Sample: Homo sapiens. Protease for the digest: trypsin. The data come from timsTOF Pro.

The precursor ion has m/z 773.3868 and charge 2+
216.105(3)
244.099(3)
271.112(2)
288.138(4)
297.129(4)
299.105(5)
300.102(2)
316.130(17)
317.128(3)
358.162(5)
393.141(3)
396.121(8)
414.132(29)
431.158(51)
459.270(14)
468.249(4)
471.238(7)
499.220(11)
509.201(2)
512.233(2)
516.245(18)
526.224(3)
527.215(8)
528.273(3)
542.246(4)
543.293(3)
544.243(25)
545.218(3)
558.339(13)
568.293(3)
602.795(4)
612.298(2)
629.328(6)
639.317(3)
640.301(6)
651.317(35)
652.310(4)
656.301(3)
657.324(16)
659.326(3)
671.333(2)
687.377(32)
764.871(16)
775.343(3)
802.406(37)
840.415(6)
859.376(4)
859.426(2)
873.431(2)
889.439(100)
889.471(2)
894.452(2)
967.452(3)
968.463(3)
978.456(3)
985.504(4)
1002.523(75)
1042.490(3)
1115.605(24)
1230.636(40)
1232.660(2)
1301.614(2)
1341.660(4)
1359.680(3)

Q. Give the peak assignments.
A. 459.270 [y(4)]; 558.339 [y(5) +V]; 687.377 [y(6) +E]; 802.406 [y(7) +D]; 889.439 [y(8) +S]; 1002.523 [y(9) +L]; 1115.605 [y(10) +I]; 1230.636 [y(11) +D]; 1359.680 [y(12) +E]; 316.130 [b(2) +WE]; 431.158 [b(3) +D]; 544.243 [b(4) +I]; 657.324 [b(5) +L]; 859.376 [b(7) +SD]; 985.504 [y(9)-17]; 1341.660 [y(12)-18]; 671.333 [y(12)-18^2]; 526.224 [b(4)-18]; 639.317 [b(5)-18]; 288.138 [a(2)]; 516.245 [a(4)]; 629.328 [a(5)]; 764.871 [precursor-17^2]; 358.162 [internal EDI]

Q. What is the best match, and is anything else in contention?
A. WEDILSDEVNVAR (firm, 99%)

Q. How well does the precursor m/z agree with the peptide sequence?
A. Computed m/z 773.3808, giving +7.7 ppm error.

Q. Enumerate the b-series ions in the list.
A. b2, b3, b4, b5 and b7.

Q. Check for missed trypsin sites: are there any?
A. The peptide contains none.

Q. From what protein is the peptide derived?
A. Cartilage acidic protein 1 (CRTAC1, Q9NQ79), residues 157 to 169.